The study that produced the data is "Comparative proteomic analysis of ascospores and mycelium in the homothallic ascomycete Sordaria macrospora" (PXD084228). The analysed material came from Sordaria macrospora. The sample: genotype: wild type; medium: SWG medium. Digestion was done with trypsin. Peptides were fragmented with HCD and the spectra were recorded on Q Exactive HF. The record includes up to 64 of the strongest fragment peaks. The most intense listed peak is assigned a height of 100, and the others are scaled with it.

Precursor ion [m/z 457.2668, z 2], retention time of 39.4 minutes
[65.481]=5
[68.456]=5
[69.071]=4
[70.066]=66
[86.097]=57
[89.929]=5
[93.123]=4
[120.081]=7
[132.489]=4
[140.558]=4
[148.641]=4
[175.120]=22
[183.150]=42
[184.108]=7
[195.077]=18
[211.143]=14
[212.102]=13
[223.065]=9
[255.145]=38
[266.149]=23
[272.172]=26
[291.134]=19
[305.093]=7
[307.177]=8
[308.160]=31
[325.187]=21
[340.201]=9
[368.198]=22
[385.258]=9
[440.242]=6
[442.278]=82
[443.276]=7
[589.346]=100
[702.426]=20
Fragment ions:
- 175.120: y1
- 272.172: y2
- 385.258: y3
- 442.278: y4
- 589.346: y5
- 702.426: y6
- 212.102: b2
- 325.187: b3
- 255.145: y2-NH3
- 195.077: b2-NH3
- 307.177: b3-H2O
- 308.160: b3-NH3
- 184.108: a2
- 183.150: int PI-CO
- 211.143: int PI
- 70.066: imm P
- 86.097: imm L/I
- 120.081: imm F
Call: NPIFGLPR
Confidence: 99%
Formula: C43H68N12O10
Protein: Pre-mRNA-splicing factor (SMACR_02141, A0A8S8ZTB4)
Residues: 1247-1254